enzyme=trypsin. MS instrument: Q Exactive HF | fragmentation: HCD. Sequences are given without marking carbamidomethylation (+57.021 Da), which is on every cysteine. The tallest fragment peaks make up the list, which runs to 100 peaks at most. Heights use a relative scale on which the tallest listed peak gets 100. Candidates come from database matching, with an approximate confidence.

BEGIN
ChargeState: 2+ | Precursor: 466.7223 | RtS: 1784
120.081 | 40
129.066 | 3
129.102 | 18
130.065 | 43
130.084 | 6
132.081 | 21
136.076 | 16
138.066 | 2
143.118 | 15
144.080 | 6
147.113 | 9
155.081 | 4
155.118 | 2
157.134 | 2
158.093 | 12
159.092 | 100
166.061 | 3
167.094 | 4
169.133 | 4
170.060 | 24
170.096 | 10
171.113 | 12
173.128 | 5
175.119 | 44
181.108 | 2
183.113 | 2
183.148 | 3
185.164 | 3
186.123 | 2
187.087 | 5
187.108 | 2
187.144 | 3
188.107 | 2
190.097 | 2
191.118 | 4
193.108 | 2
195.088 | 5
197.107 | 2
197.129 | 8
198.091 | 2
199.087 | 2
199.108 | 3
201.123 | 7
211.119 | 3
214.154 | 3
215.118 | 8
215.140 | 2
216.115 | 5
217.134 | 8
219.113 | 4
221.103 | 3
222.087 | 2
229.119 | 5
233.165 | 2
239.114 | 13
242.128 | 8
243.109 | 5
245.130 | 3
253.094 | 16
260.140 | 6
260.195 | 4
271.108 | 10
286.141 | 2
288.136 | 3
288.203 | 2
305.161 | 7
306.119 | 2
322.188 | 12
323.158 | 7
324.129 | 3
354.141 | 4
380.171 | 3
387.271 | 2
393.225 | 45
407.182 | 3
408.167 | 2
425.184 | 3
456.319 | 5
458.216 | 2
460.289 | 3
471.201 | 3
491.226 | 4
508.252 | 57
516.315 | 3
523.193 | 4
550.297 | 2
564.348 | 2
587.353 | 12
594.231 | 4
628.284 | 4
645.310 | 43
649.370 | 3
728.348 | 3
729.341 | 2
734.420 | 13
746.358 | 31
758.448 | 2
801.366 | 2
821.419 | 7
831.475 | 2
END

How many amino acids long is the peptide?
7 residues.

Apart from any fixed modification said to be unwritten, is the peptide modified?
No, nothing to report.

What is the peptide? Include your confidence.
WTHDAFR
Confidence: 99%

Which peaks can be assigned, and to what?
120.08 imm F; 158.09 y(1)-NH3; 159.09 imm W; 175.12 y(1); 191.12 int(AF-CO); 211.12 int(TH-CO); 219.11 int(AF); 221.10 int(TH-H2O); 239.11 int(TH); 253.09 int(HD); 260.14 a(2); 288.14 b(2); 305.16 y(2)-NH3; 322.19 y(2); 323.16 y(5)++; 324.13 int(HDA); 354.14 int(THD); 393.23 y(3); 407.18 b(3)-H2O; 471.20 int(HDAF); 491.23 y(4)-NH3; 508.25 y(4); 628.28 y(5)-NH3; 645.31 y(5); 728.35 y(6)-H2O; 746.36 y(6)

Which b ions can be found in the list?
b2.

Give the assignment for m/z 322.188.
m/z: 322.188 | Ion: y(2) | Description: the last 2 residues (FR), charge 1+